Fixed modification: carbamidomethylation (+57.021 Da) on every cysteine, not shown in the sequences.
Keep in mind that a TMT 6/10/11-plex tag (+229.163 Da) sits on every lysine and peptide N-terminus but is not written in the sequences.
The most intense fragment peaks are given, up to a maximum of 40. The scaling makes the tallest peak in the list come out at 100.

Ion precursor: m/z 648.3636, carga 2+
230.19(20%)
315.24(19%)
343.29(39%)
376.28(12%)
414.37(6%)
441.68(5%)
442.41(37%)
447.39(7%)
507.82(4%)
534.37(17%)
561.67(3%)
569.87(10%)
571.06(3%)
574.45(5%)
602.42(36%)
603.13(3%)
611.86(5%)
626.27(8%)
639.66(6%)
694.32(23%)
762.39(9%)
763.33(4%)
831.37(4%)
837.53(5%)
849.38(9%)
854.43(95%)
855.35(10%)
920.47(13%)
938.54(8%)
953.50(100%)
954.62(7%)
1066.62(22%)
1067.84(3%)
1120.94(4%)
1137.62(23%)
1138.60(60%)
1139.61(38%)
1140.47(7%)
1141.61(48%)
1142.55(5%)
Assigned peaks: 376.28 is y1, 447.39 is y2, 534.37 is y3, 694.32 is y4, 854.43 is y5, 953.50 is y6, 343.29 is b1, 442.41 is b2, 602.42 is b3, 762.39 is b4, 849.38 is b5, 920.47 is b6, 837.53 is y5-NH3, 831.37 is b5-H2O, 315.24 is a1, 414.37 is a2, 574.45 is a3, 763.33 is b4 iso1, 855.35 is y5 iso1, 954.62 is y6 iso1
Potential peptides:
1) LVCCSAK (high, 99%)
PTMs: only the fixed ones | Calculated monoisotopic mass: 1294.7143 Da | Share of listed intensity explained: 62% | Bond coverage: 6 of 6 | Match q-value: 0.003 | Protein: T-complex protein 1 subunit theta (CCT8, P50990) | Species: Homo sapiens | Order not shown by the fragments: none

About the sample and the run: Sampled organism(s): Homo sapiens. Recorded for this sample: fraction: 17. Protein cleavage by trypsin. Fragment spectra were generated by CID and measured on Orbitrap Fusion Lumos. The fragment scans are low resolution (about ±0.5 m/z).